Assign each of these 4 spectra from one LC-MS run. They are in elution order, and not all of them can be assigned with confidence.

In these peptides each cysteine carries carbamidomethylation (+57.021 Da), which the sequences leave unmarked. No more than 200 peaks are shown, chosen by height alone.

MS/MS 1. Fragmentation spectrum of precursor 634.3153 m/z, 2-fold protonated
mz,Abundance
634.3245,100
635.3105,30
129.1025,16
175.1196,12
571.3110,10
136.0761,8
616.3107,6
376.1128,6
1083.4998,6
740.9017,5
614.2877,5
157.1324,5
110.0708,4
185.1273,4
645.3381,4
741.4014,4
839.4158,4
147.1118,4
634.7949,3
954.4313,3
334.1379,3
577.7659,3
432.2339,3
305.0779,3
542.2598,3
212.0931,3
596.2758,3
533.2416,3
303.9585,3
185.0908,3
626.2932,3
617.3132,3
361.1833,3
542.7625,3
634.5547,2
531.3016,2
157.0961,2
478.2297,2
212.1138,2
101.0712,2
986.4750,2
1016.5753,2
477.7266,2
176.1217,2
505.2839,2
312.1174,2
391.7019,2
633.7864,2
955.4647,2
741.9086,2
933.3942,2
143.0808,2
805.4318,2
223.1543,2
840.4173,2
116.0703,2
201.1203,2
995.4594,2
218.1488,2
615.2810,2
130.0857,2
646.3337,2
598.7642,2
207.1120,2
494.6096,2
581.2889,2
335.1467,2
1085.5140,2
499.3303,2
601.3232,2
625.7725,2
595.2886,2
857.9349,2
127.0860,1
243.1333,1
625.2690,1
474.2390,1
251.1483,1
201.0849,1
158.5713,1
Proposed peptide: LAEN(deam)GHNVWAR (very strong)
Labelled peaks:
110.0708,imm. H
157.1324,a2
175.1196,y1
176.1217,y1 isotope
185.1273,b2
391.7019,y6++
432.2339,y3
477.7266,y8++
478.2297,y8++ isotope
531.3016,y4
533.2416,y9-H2O++
542.2598,y9++
542.7625,y9++ isotope
577.7659,y10++
645.3381,y5
839.4158,y7
840.4173,y7 isotope
954.4313,y8
1083.4998,y9

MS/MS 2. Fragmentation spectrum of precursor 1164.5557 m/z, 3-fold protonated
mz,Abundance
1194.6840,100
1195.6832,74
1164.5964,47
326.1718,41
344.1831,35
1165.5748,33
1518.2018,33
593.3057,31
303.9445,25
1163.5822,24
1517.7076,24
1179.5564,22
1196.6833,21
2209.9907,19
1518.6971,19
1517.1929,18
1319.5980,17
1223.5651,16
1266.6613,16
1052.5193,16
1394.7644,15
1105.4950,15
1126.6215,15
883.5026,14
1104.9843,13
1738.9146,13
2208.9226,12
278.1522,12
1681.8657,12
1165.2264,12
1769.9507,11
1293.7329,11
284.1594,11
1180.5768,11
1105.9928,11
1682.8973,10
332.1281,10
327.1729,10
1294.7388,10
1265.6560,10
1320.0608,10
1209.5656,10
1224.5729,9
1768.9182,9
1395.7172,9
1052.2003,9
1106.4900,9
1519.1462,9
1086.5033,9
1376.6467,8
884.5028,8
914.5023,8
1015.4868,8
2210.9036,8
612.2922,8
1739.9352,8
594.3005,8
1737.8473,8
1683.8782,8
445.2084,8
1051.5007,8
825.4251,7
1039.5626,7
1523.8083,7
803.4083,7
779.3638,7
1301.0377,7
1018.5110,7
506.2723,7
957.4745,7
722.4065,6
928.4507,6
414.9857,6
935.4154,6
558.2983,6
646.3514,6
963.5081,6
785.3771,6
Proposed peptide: LTEIPSVLGEELPACGQHYWETTVADSPAYR with an M+2 precursor (strong)
Labelled peaks:
284.1594,int(PSV)
326.1718,b3-H2O
327.1729,b3-H2O isotope
344.1831,b3
506.2723,y4
593.3057,y5
722.4065,b7-H2O
779.3638,y7
957.4745,b18-H2O++
1039.5626,b10
1104.9843,y19++
1105.4950,y19++ isotope
1105.9928,y19++ 2nd isotope
1106.4900,y19++ 3rd isotope
1209.5656,y11
1517.1929,y27++
1517.7076,y27++ isotope
1518.2018,y27++ 2nd isotope
1518.6971,y27++ 3rd isotope

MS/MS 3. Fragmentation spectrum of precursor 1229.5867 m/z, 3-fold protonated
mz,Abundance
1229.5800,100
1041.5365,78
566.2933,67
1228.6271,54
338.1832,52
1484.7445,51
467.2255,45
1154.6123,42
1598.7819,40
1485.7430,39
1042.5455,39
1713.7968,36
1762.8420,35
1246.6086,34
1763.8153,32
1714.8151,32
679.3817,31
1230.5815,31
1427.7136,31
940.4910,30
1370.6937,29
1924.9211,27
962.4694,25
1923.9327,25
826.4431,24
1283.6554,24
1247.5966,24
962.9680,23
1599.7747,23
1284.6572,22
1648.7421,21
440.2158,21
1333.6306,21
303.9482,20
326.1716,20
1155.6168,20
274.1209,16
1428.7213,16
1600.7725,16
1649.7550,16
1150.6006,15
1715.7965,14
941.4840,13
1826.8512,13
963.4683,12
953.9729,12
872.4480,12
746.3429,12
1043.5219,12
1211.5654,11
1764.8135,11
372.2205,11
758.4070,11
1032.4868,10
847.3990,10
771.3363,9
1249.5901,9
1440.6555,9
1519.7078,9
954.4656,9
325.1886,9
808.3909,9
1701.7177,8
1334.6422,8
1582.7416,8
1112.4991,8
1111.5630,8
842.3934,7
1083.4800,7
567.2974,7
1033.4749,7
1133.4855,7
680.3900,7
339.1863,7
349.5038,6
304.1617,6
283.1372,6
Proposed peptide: VSNVTKENCTISWENPLDNGGSEITNFIVEYR with an M+1 precursor (moderate); alternatively VSNVTKENCTISWEN(deam)PLDNGGSEITNFIVEYR (very weak)
Deamidation and a 13C precursor both add about 1 Da.
Labelled peaks, assuming the first:
274.1209,int(SW)
283.1372,b3-H2O
325.1886,int(NPL)
326.1716,int(PLD)
338.1832,y2
339.1863,y2 isotope
440.2158,int(NPLD)
467.2255,y3
566.2933,y4
567.2974,y4 isotope
679.3817,y5
680.3900,y5 isotope
758.4070,b7
826.4431,y6
872.4480,b8
940.4910,y7
953.9729,y17-NH3++
962.4694,y17++
962.9680,y17++ isotope
963.4683,y17++ 2nd isotope
1032.4868,b9
1041.5365,y8
1042.5455,y8 isotope
1154.6123,y9
1155.6168,y9 isotope
1211.5654,y21-H2O++
1246.6086,b11
1283.6554,y10
1284.6572,y10 isotope
1333.6306,b12
1334.6422,b12 isotope
1370.6937,y11
1427.7136,y12
1428.7213,y12 isotope
1484.7445,y13
1485.7430,y13 isotope
1519.7078,b13
1598.7819,y14
1599.7747,y14 isotope
1600.7725,y14 2nd isotope
1648.7421,b14
1649.7550,b14 isotope
1713.7968,y15
1923.9327,y17
1924.9211,y17 isotope

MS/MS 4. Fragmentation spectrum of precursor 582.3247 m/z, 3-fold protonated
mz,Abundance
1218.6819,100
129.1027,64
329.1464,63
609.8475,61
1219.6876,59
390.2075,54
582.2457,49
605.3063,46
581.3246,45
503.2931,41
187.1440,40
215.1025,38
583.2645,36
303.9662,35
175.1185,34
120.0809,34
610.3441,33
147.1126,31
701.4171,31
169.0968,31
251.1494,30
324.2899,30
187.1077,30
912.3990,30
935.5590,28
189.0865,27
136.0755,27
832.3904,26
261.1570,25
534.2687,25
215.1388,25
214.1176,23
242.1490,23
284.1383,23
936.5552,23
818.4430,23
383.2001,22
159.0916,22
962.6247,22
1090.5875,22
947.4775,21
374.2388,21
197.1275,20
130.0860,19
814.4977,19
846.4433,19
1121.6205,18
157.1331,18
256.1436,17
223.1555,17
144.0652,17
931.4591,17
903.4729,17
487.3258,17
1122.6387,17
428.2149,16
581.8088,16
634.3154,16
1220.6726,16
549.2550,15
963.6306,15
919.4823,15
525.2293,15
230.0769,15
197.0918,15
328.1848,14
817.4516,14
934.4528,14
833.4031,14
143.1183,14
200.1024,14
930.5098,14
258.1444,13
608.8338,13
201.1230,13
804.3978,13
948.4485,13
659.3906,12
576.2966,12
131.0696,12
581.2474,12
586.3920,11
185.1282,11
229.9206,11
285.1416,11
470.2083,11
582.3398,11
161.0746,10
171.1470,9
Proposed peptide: unidentified

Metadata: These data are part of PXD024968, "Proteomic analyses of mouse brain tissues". The biological material was derived from Mus musculus. For digestion, trypsin was used. For these measurements the instrument was Q Exactive HF and fragmentation was done by HCD.